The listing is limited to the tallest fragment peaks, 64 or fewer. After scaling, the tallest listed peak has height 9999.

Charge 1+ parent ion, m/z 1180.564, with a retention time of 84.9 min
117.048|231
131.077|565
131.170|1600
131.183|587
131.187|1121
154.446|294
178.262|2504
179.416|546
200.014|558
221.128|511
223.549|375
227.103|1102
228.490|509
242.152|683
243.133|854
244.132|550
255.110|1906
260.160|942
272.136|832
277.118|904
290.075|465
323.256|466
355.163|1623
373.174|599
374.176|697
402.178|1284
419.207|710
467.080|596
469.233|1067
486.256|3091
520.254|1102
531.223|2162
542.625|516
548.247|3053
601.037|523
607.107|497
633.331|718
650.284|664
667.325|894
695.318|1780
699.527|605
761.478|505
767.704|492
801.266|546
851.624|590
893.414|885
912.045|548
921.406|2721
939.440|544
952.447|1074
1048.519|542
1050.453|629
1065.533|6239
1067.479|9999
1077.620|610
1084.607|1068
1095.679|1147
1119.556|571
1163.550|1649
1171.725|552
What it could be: {"DRFEFPEQL": 0.99}
Modifications: none
Chemical formula: C54H77N13O17
Calculated mass: 1179.5560 Da
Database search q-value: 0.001
Protein: Ubiquitin carboxyl-terminal hydrolase 7 (USP7, Q93009)
Organism: Homo sapiens
Peak labels:
117.048|231 [n/a]
131.077|565 [n/a]
131.170|1600 [n/a]
131.183|587 [n/a]
131.187|1121 [n/a]
154.446|294 [n/a]
178.262|2504 [n/a]
179.416|546 [n/a]
200.014|558 [n/a]
221.128|511 [n/a]
223.549|375 [n/a]
227.103|1102 [n/a]
228.490|509 [n/a]
242.152|683 [y2-H2O]
243.133|854 [n/a]
244.132|550 [n/a]
255.110|1906 [n/a]
260.160|942 [y2]
272.136|832 [b2]
277.118|904 [n/a]
290.075|465 [n/a]
323.256|466 [n/a]
355.163|1623 [int. PEQ]
373.174|599 [n/a]
374.176|697 [n/a]
402.178|1284 [n/a]
419.207|710 [b3]
467.080|596 [n/a]
469.233|1067 [y4-NH3]
486.256|3091 [y4]
520.254|1102 [a4]
531.223|2162 [b4-NH3]
542.625|516 [n/a]
548.247|3053 [b4]
601.037|523 [n/a]
607.107|497 [n/a]
633.331|718 [y5]
650.284|664 [n/a]
667.325|894 [a5]
695.318|1780 [b5]
699.527|605 [n/a]
761.478|505 [n/a]
767.704|492 [n/a]
801.266|546 [n/a]
851.624|590 [n/a]
893.414|885 [a7]
912.045|548 [n/a]
921.406|2721 [b7]
939.440|544 [n/a]
952.447|1074 [n/a]
1048.519|542 [y8-NH3]
1050.453|629 [n/a]
1065.533|6239 [y8]
1067.479|9999 [n/a]
1077.620|610 [n/a]
1084.607|1068 [n/a]
1095.679|1147 [n/a]
1119.556|571 [n/a]
1163.550|1649 [precursor-NH3]
1171.725|552 [n/a]

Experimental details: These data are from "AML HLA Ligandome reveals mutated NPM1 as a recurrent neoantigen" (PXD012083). Organism of origin: Homo sapiens. Sample conditions: clinical group: acute myeloid leukemia; extract: HLA-bound peptides (immunoprecipitation). The spectra come from peptides that were not subjected to protease digestion. Fragmented using HCD.